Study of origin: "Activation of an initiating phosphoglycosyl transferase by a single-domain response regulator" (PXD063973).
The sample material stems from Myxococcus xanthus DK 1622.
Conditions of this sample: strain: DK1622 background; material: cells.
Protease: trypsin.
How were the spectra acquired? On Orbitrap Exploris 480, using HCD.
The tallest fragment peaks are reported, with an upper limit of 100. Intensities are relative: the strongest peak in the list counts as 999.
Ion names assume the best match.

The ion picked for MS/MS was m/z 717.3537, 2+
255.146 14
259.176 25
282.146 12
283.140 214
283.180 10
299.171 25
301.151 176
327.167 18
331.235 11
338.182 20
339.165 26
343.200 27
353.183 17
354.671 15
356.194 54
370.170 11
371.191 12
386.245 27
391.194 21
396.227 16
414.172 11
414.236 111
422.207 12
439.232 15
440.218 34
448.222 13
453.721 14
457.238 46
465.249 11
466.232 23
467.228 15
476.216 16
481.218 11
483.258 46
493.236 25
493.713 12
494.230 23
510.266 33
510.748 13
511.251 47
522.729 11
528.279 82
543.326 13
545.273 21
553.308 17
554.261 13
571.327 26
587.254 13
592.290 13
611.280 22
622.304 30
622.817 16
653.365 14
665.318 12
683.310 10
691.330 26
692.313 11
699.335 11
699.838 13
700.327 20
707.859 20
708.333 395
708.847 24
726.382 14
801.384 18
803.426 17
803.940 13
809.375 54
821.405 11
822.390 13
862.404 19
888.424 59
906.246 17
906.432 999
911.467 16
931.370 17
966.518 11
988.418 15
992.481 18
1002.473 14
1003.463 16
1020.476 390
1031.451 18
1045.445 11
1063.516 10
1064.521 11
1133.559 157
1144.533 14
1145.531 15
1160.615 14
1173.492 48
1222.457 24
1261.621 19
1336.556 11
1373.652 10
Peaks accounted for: b3-H2O at 283.140, b3 at 301.151, internal TQL at 343.200, internal PTPG at 353.183, y6++ at 354.671, internal QLN at 356.194, y3 at 391.194, b4-H2O at 396.227, b4 at 414.236, y8++ at 453.721, b5-H2O at 510.266, y9++ at 510.748, b5-NH3 at 511.251, b5 at 528.279, y4 at 554.261, y5 at 611.280, y11-H2O++ at 622.304, y6 at 708.333, p-NH3++ at 708.847, b7 at 726.382, y7 at 809.375, y8-H2O at 888.424, y8 at 906.432, y9-H2O at 1002.473, y9-NH3 at 1003.463, y9 at 1020.476, y10 at 1133.559, y11 at 1261.621
Likeliest peptide: ATQLNPTPGYRES
Estimated confidence: 0.99
Precursor mass error: -1.3 ppm
Cleavages seen: 9 of 12
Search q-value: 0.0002
Taxon: Myxococcus xanthus
Measured neutral mass: 1432.693 Da
Order not shown by the fragments: A1-T2, R11-S13